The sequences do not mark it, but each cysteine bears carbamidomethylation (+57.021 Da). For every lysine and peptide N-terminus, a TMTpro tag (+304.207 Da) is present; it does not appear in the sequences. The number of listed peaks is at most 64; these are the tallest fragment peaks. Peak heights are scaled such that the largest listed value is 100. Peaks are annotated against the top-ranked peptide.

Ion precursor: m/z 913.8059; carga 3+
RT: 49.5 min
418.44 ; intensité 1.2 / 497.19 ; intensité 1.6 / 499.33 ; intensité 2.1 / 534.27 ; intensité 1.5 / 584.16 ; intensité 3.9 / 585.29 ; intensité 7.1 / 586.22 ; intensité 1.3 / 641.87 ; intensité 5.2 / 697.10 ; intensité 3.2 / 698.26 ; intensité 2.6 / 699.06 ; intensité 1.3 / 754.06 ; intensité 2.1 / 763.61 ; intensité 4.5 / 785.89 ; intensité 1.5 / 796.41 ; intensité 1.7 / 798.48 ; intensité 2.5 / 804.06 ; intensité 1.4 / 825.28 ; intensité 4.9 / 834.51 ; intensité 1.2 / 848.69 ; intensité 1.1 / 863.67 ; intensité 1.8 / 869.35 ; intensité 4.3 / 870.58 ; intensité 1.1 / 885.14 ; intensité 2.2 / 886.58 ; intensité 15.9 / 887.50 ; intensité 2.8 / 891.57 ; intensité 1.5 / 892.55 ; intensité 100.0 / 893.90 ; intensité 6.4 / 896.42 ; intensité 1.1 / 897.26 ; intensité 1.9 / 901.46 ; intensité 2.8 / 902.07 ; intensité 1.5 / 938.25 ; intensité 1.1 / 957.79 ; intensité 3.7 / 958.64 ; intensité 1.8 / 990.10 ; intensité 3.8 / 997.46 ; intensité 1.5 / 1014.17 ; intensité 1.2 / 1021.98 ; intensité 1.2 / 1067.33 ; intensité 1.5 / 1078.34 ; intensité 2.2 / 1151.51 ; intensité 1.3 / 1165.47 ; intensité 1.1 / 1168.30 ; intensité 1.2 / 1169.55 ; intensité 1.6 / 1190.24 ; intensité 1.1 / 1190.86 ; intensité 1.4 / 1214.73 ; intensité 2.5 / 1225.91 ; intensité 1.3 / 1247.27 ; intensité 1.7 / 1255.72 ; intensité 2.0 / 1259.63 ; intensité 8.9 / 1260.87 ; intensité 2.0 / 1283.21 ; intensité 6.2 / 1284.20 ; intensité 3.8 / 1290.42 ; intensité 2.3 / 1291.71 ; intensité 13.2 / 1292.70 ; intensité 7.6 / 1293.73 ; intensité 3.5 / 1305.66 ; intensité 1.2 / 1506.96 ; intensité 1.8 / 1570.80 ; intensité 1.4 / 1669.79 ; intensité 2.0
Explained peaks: 584.16: y5+, 697.10: y6+ +L, 825.28: y7+ +Q, 1214.73: y10+ +M(+15.99)EI, 499.33: b3++ +KME, 585.29: b5++ +GD, 641.87: b6++ +L, 763.61: b8++ +NE, 901.46: b10++ +M(+15.99)E, 957.79: b11++ +I, 1078.34: b13++ +QL, 1283.21: b17++, 892.55: b10-H2O++
Top hit: KMEGDLNEM(+15.99)EIQLSHANR
Reliability: very strong
Molecular formula: C102[13C]14H193N29[15N]4O38S2
Calculated monoisotopic mass: 2738.3977 Da
Precursor error: -0.7 ppm
Measured neutral mass: 2738.396 Da
Order not shown by the fragments: K1-E3, G4-D5, N7-E8, M9-E10, S14-N17

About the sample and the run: Sample organism: Homo sapiens. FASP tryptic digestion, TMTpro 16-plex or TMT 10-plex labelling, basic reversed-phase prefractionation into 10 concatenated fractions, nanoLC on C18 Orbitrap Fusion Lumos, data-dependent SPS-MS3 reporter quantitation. Protease: trypsin. Instrument = Orbitrap Fusion Lumos; fragmentation = CID. Low-resolution MS/MS; allow 0.5 m/z on fragment masses.